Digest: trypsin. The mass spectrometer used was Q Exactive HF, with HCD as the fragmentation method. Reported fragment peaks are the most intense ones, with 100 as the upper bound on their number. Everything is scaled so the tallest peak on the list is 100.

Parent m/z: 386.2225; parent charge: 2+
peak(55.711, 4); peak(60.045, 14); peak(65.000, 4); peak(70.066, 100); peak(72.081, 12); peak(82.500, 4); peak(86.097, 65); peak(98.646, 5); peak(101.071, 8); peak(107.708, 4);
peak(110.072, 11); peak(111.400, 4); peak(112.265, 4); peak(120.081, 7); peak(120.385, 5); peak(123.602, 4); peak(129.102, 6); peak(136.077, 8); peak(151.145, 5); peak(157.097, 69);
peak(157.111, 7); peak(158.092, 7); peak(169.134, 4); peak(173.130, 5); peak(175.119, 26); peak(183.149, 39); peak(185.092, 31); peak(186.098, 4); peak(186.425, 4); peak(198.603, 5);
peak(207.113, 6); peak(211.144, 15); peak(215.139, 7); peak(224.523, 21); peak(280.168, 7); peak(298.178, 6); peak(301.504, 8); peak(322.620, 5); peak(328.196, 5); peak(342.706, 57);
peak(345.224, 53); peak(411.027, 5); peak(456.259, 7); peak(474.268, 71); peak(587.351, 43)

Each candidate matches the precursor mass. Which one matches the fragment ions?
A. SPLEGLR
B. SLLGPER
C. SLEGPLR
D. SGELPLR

Answer: A

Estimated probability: 99%
Matched peaks:
70.07  P immonium
474.27  y4
157.10  a2
86.10  L/I immonium
342.71  y6++
345.22  y3
587.35  y5
183.15  internal PL-CO
185.09  b2
175.12  y1
211.14  internal PL
60.05  a1
280.17  b3-H2O
456.26  y4-H2O
158.09  y1-NH3
298.18  b3
328.20  y3-NH3